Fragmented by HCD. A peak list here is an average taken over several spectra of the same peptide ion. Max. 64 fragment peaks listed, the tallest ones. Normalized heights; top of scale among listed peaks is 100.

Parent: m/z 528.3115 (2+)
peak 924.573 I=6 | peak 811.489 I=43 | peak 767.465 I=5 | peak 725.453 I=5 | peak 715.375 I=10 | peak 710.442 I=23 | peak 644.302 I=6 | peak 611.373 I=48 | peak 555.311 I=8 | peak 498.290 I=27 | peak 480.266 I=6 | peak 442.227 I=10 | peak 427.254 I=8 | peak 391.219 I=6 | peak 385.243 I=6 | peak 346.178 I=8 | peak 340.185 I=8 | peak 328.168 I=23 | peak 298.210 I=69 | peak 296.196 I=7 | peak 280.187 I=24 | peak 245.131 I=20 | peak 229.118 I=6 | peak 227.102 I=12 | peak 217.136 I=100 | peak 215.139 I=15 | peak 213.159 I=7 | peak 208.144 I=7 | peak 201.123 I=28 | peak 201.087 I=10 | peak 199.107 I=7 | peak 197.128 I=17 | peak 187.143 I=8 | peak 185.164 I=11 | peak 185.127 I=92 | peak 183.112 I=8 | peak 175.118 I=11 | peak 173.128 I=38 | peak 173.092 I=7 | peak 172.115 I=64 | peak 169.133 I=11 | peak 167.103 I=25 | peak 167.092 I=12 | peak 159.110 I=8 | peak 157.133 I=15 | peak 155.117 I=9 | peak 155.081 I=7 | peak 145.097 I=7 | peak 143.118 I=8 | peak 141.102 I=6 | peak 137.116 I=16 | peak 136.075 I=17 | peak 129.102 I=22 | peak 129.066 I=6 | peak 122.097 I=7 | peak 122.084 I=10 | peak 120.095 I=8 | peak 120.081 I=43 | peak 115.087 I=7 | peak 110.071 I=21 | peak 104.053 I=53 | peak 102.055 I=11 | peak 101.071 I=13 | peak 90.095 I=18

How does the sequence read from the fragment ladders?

The precursor has m/z 528.3115 and charge 2+, which gives a neutral mass of 1054.608 Da.

y series | from C-terminus | start H2O + H+ (19.018):
y1 185.127: +166.109 = R(+10.01)
y2 298.210: +113.083 = L/I
y3 427.254: +129.044 = E
y4 498.290: +71.036 = A
y5 611.373: +113.083 = L/I
y6 710.442: +99.069 = V
y7 811.489: +101.047 = T
y8 924.573: +113.084 = L/I
Taking the last y ion from MH+ leaves 131.04 = M

Here is the b series, read from the N-terminus and starting from a proton (1.007):
b2 245.131: +244.124 = maybe F + P, or L/I + M; order not shown
b3 346.178: +101.047 = T

MITVIAEIR[Label:13C(6)15N(4)] is the matched peptide, and its calculated mass is 1054.608 Da. The steps do not tell L from I, so the letters chosen there are not shown by the ladders.

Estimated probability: 90%
Lower-ranked matches: MLTVIAEIR[Label:13C(6)15N(4)] (5%)
Interpreted peaks (best match):
| m/z | ion |
|---|---|
| 185.127 | y1 |
| 298.210 | y2 |
| 427.254 | y3 |
| 498.290 | y4 |
| 611.373 | y5 |
| 710.442 | y6 |
| 811.489 | y7 |
| 924.573 | y8 |
| 245.131 | b2 |
| 346.178 | b3 |
| 328.168 | b3-H2O |
| 217.136 | a2 |
| 173.092 | int. AE-CO |
| 173.128 | int. TV-CO |
| 183.112 | int. TV-H2O |
| 185.164 | int. VI-CO |
| 187.143 | int. IT-CO |
| 197.128 | int. IT-H2O |
| 201.087 | int. AE |
| 201.123 | int. TV |
| 213.159 | int. VI |
| 215.139 | int. IT |
| 385.243 | int. TVIA |
| 102.055 | Imm-E |
| 104.053 | Imm-M |